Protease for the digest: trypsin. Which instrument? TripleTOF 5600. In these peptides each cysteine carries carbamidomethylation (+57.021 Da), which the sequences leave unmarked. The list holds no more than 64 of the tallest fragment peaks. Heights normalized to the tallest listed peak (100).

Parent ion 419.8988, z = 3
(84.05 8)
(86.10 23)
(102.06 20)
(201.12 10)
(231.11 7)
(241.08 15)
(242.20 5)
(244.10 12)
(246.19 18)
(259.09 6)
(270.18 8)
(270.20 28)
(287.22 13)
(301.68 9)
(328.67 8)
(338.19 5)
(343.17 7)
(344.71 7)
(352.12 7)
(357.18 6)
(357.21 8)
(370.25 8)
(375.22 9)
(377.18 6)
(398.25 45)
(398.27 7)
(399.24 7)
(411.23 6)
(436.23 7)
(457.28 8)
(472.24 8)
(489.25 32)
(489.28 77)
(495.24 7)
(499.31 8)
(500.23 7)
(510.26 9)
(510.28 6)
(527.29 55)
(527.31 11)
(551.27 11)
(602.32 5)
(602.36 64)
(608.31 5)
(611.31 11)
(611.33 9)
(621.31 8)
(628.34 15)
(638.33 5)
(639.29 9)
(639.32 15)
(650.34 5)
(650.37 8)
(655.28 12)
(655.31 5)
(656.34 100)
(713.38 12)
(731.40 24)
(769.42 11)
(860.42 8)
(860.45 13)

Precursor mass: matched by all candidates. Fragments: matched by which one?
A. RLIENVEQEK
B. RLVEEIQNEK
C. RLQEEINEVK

C (RLQEEINEVK).

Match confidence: secure, 99%
Peak assignments: 656.34 b5 | 489.28 y4 | 602.36 y5 | 527.29 b4 | 398.25 b3 | 270.20 b2 | 731.40 y6 | 86.10 Imm-L/I | 102.06 Imm-E | 246.19 y2 | 639.32 b5-NH3 | 628.34 a5 | 860.45 y7 | 713.38 y6-H2O | 244.10 internal NE | 769.42 b6 | 301.68 y5 2+ | 375.22 y3 | 510.26 b4-NH3 | 370.25 a3 | 84.05 Imm-E-H2O | 328.67 b5 2+ | 357.21 y3-H2O | 472.24 y4-NH3 | 357.18 internal EIN | 242.20 a2 | 638.33 b5-H2O